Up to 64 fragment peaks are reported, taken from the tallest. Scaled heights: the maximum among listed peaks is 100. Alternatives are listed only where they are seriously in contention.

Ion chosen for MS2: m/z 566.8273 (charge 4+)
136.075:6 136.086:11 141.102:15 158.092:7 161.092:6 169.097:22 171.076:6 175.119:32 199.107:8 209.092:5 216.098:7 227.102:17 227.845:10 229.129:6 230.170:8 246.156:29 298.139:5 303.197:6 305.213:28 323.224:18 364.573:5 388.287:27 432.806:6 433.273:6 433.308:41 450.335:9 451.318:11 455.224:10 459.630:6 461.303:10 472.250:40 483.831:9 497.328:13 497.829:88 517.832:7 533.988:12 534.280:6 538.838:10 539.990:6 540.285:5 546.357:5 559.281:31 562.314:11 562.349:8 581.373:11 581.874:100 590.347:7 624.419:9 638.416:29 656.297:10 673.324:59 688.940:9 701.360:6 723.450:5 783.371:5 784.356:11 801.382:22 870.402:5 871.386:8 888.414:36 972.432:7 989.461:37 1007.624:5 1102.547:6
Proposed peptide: [+304.2071]-KK[+304.2071]EPAITSQNSPEAR
Match confidence: confident, 99%
Lower-ranked matches: none
Formula: C85[13C]14H168N24[15N]4O31 | Calculated mass: 2263.2781 Da | Precursor mass error: +0.9 ppm | Share of listed intensity explained: 75% | Backbone bonds with an ion: 12 of 14 | Source protein: Transcription elongation factor A protein 1 (TCEA1, P23193) | Residues: 90-104 | Protein's organism: Homo sapiens | Neutral mass: 2263.280 Da
Peak annotations: 141.102 [int PA-CO], 158.092 [y1-NH3], 169.097 [int PA], 175.119 [y1], 199.107 [int EP-CO], 209.092 [int EP-H2O], 216.098 [int SQ], 227.102 [int EP], 229.129 [y2-NH3], 246.156 [y2], 298.139 [int EPA], 305.213 [intact tag], 364.573 [b4³⁺], 433.308 [b1], 455.224 [y4-NH3], 459.630 [b7³⁺], 472.250 [y4], 497.829 [b3²⁺], 546.357 [b4²⁺], 559.281 [y5], 562.349 [int K[+304.2071]E], 581.874 [b5²⁺], 638.416 [b6²⁺], 656.297 [y6-NH3], 673.324 [y6], 688.940 [b7²⁺], 723.450 [b8-H2O²⁺], 783.371 [y7-H2O], 784.356 [y7-NH3], 801.382 [y7], 870.402 [y8-H2O], 871.386 [y8-NH3], 888.414 [y8], 972.432 [y9-NH3], 989.461 [y9], 1102.547 [y10]

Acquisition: Source species: Homo sapiens. Sample details: method: TMTpro 18-plex, Orbitrap HCD MS2. The peptides come from proteins digested with trypsin. Note that fragmentation was by HCD.